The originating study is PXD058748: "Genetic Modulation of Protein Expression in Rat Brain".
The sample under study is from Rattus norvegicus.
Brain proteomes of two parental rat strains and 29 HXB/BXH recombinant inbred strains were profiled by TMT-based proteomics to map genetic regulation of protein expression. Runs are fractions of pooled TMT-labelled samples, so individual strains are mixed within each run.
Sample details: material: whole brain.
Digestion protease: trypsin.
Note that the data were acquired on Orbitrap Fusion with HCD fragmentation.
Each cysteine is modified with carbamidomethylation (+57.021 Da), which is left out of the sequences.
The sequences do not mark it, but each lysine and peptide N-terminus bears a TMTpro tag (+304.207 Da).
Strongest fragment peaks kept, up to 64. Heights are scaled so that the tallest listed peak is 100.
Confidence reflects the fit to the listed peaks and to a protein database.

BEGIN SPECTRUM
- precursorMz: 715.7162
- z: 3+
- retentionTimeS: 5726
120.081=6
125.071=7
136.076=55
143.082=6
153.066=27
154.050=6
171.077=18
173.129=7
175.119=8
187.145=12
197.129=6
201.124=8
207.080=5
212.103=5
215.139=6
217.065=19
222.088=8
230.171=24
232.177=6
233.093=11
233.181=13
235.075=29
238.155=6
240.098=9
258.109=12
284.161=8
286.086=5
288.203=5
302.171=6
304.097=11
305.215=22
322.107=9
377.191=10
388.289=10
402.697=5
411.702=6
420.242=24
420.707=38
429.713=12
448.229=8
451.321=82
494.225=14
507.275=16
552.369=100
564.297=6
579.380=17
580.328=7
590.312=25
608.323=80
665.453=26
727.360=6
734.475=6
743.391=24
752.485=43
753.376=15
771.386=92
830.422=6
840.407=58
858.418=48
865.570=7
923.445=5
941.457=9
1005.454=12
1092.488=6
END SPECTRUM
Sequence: DSTYSM(ox)SSTLSLTK
ID confidence: 99%
Close rivals: none in contention
Mods: oxidation on M6
Formula: C79[13C]14H155N17[15N]4O33S
Error: +4.6 ppm
Matched intensity: 74%
Bond coverage: 12 of 13
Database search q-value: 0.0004
Order not shown by the fragments: S8-T9
Explained peaks: y2 at 552.369, b4 at 771.386, y1 at 451.321, b3 at 608.323, b5-18 at 840.407, imm. Y at 136.076, b5 at 858.418, y4 at 752.485, int. SM(ox) at 235.075, y3 at 665.453, b3-18 at 590.312, b1 at 420.242, a4 at 743.391, intact tag at 305.215, int. SM(ox)-18 at 217.065, b2 at 507.275, b4-18 at 753.376, b6 at 1005.454, int. TL-28 at 187.145, int. SM(ox)S-18 at 304.097, int. SM(ox)S at 322.107, b6-64 at 941.457, int. STL-18 at 284.161, int. LS at 201.124, a3 at 580.328, int. LS-28 at 173.129, y5 at 865.570, b7 at 1092.488, a5 at 830.422, int. TL at 215.139, y4-18 at 734.475, int. STL at 302.171, int. TL-18 at 197.129, int. SM(ox)-28 at 207.080